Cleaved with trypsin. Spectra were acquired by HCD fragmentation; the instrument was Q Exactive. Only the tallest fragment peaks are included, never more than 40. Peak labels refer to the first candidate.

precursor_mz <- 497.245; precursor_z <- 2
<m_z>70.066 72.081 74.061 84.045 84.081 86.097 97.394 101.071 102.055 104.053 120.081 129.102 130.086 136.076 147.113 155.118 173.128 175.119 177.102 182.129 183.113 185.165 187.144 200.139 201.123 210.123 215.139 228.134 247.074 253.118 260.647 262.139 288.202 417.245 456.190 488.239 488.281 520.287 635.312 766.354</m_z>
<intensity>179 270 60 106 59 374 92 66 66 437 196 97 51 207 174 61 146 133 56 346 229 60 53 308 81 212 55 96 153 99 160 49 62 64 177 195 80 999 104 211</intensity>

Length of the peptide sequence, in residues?
It contains 8 residues.

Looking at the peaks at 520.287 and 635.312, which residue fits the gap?
Spacing 115.025 -> aspartate (D), residue mass 115.027.

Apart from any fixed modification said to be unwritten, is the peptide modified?
Modifications to report: none.

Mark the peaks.
- imm. P, 70.066
- imm. V, 72.081
- imm. T, 74.061
- imm. Q-NH3, 84.045
- a1, 101.071
- imm. M, 104.053
- imm. F, 120.081
- y1, 175.119
- a2, 200.139
- b2-H2O, 210.123
- b2, 228.134
- int(MD), 247.074
- y4++, 260.647
- b4-H2O, 456.190
- prec-H2O++, 488.239
- y4, 520.287
- y5, 635.312
- y6, 766.354

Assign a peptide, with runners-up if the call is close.
QVMDPTFR (99%)

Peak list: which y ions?
y1, y4, y5 and y6.

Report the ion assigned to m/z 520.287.
m/z 520.287: y4, the last 4 residues (PTFR), charge 1+.

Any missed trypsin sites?
No site was missed.

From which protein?
Elongation factor-1 gamma (PLOB_00026268, A0ABN8RSY3), residues 168 to 175.